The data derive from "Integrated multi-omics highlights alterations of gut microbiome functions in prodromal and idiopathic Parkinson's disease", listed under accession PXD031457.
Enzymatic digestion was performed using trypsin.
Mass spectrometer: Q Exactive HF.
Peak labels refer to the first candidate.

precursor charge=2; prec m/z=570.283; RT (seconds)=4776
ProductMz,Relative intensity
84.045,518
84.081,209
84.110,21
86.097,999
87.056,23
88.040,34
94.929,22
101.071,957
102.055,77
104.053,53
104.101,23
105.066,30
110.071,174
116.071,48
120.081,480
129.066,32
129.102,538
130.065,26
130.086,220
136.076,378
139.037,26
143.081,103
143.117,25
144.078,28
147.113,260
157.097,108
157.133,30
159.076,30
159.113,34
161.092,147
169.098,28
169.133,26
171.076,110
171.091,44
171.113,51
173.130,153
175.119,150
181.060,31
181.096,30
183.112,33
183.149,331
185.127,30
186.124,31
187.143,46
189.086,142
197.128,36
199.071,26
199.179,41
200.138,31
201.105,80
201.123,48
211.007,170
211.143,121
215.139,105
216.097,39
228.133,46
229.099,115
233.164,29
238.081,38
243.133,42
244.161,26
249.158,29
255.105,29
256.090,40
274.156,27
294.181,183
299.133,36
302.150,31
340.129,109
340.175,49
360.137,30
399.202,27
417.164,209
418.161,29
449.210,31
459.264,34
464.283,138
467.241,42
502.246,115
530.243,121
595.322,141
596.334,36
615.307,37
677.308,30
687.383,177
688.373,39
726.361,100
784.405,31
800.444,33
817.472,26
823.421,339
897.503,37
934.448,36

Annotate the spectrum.
147.113 y_1 +K
294.181 y_2 +F
464.283 y_4 +GI
595.322 y_5 +M
726.361 y_6 +M
823.421 y_7 +P
189.086 b_2 +TS
129.102 y_1-H2O
130.086 y_1-NH3
934.448 y_8-NH3
171.076 b_2-H2O
299.133 b_3-H2O
161.092 a_2
302.150 MGI internal
360.137 PMM internal
417.164 PMMG internal
530.243 PMMGI internal
677.308 PMMGIF internal
84.045 imm Q-NH3
84.081 imm K-NH3
86.097 imm L/I
101.071 imm Q
104.053 imm M
120.081 imm F
418.161 PMMG internal isotope
596.334 y_5 isotope

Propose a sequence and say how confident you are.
{"TSQPMMGIFK": 0.99}